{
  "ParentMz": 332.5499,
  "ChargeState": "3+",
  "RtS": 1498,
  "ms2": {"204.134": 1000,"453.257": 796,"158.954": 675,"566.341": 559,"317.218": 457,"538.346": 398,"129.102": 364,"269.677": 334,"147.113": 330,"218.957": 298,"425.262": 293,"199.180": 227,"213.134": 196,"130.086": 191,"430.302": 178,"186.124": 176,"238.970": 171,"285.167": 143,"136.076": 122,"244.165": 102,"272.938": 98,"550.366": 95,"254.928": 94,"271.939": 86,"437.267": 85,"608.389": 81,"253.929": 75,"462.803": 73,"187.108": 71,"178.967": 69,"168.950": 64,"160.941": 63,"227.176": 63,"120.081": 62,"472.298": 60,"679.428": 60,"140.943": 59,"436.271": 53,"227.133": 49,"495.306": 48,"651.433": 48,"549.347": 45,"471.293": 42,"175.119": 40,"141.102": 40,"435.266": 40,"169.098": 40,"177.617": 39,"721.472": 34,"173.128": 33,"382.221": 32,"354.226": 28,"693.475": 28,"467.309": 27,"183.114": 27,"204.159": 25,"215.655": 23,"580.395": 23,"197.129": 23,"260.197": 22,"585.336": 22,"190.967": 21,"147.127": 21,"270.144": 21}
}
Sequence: AGRPAIIIGK, 0.99
Cleavages seen: 8 of 9
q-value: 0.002
Termini: one end was not made by the enzyme
Assigned peaks: 129.102: y1-18, 130.086: y1-17, 141.102: int PA-28, 147.113: y1, 169.098: int PA, 186.124: y2-18, 187.108: y2-17, 199.180: int II-28, 204.134: y2, 215.655: y4^2, 227.133: b5^2, 227.176: int II, 285.167: b3, 317.218: y3, 354.226: a4, 382.221: b4, 425.262: a5, 430.302: y4, 453.257: b5, 462.803: y9^2, 538.346: a6, 566.341: b6, 651.433: a7, 679.428: b7

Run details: The sample: organism: Metallosphaera javensis; material: whole cells; treatment: none (host monoculture). Enzyme used for proteolysis: trypsin. MS/MS on Orbitrap Exploris 480, fragmentation by HCD.